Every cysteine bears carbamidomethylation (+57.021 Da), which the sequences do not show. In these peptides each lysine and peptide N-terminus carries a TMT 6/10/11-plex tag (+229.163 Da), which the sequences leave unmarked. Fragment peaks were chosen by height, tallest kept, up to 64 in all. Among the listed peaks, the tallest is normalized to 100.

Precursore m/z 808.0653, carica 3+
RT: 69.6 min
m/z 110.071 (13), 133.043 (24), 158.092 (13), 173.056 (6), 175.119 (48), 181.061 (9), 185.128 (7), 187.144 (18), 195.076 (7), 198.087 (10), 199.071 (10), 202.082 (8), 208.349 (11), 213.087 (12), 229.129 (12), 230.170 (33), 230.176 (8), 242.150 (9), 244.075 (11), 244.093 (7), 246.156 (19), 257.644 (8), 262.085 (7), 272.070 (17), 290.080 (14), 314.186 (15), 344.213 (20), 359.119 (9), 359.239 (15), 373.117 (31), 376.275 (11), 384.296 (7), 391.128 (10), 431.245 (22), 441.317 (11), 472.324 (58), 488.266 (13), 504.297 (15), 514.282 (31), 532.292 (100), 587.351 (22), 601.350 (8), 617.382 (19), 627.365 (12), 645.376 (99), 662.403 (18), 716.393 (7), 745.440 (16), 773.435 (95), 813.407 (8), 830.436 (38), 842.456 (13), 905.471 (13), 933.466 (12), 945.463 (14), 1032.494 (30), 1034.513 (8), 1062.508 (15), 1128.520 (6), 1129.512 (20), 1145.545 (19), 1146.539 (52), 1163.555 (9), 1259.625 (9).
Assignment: NSTLQCETINSDNEDLLAR (prob. 0.99)
Chemical formula: C95[13C]4H165N28[15N]O39S; Calculated mass: 2421.1645 Da; Precursor error: +4.0 ppm; Explained intensity: 83%; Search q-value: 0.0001; Protein match: GRIP and coiled-coil domain-containing protein 2 (GCC2, Q8IWJ2); Protein positions: 1056-1074; Order not shown by the fragments: none
Annotation: b3+ at 532.292, b4+ at 645.376, b5+ at 773.435, y4+ at 472.324, y10+ at 1146.539, y1+ at 175.119, y7+ at 830.436, cleaved tag at 230.170, internal CET-H2O at 373.117, b3-H2O+ at 514.282, y9+ at 1032.494, immonium C(cam) at 133.043, y5+ at 587.351, b2+ at 431.245, y10-NH3+ at 1129.512, b1+ at 344.213, y2+ at 246.156, a4+ at 617.382, b8-H2O+ at 1145.545, internal CE-H2O at 272.070, a5+ at 745.440, a3+ at 504.297, b7+ at 1062.508, y3+ at 359.239, y8+ at 945.463, internal CE at 290.080, y1-NH3+ at 158.092, a6+ at 905.471, b6+ at 933.466, b4-H2O+ at 627.365, y2-NH3+ at 229.129, internal CET at 391.128, b8+ at 1163.555, y11+ at 1259.625, internal DNE at 359.119, internal LQ at 242.150, a7+ at 1034.513, internal NS at 202.082, y7-NH3+ at 813.407, y6+ at 716.393, internal CE-CO at 262.085, internal NE at 244.093, internal LA at 185.128, y10-H2O+ at 1128.520

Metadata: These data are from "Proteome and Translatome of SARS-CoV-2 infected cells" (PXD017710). Sample source (organism): Homo sapiens. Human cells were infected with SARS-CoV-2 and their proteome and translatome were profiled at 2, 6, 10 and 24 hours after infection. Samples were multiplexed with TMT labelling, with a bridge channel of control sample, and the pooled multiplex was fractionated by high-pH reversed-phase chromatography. The sample: run type: fraction series; material: cells; fraction: 1. Proteins were cut into peptides with trypsin. Instrument and fragmentation method: Q Exactive HF, HCD.